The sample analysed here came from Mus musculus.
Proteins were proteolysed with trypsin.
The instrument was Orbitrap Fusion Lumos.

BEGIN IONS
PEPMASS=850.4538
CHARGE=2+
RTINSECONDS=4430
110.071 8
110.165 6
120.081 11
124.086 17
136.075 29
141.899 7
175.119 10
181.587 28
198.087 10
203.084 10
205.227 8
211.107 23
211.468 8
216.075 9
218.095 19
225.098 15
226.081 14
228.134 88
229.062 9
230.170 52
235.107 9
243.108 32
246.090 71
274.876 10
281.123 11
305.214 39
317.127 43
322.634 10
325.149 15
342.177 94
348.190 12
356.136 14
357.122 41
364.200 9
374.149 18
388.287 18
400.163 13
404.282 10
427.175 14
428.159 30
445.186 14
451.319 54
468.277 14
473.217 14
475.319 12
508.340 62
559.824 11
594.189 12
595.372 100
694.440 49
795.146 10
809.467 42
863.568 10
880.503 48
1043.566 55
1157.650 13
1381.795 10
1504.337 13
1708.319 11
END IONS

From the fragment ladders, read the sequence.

A neutral mass of 1698.893 Da follows from the precursor at m/z 850.4538 with charge 2+.

y ions read from the C-terminal end; the starting point is water plus a proton (19.018):
y1 451.319: +432.301 = K(+304.21)
y2 508.340: +57.021 = G
y3 595.372: +87.032 = S
y4 694.440: +99.068 = V
y5 809.467: +115.027 = D
y6 880.503: +71.036 = A
y7 1043.566: +163.063 = Y
Gap from the last y ion to MH+: 656.33 = a gap that this step does not resolve

b series, N-terminal end first, starting from the mass of a proton (1.007):
b2 228.134: +227.127 = a mass that would fit A + R, or L/I + N, or Q + V
b3 342.177: +114.043 = N
b4 473.217: +131.040 = M

b 473.217 plus y 1043.566 differs from the neutral mass plus two protons by 184.12 = a mass that would fit A + L/I

What the steps support is [227.127]NM[184.12]YADVSGK[+304.2071]; they leave the rest open.

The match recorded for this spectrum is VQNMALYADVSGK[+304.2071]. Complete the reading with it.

Gap 227.127 -> VQ (227.127)
Gap 184.12 -> AL (184.121)
Peptide mass: 1698.894 Da (calculated).

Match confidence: very strong
Labelled peaks:
136.075,imm(Y)
203.084,internal MA
211.107,b2-NH3+
218.095,internal NM-CO
228.134,b2+
235.107,internal YA
243.108,internal QN
246.090,internal NM
305.214,tag ion
317.127,internal NMA
325.149,b3-NH3+
342.177,b3+
348.190,internal ALY
374.149,internal QNM
445.186,internal QNMA
451.319,y1+
473.217,b4+
508.340,y2+
595.372,y3+
694.440,y4+
809.467,y5+
880.503,y6+
1043.566,y7+